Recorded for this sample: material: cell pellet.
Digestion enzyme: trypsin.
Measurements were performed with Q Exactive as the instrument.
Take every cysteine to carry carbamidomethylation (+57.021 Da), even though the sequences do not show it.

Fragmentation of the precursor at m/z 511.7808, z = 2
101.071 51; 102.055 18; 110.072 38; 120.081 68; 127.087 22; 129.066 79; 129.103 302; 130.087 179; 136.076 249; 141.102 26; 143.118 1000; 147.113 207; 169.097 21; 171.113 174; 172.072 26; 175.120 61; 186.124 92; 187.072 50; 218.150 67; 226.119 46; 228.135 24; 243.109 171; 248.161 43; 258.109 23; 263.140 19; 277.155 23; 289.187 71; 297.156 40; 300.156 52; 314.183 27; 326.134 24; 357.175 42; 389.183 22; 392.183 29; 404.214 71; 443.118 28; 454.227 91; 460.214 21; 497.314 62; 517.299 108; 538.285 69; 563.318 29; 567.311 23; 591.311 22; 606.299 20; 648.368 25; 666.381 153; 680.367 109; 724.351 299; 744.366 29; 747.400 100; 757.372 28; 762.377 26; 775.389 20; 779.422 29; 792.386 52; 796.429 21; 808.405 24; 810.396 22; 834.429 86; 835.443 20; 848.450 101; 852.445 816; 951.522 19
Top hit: unknown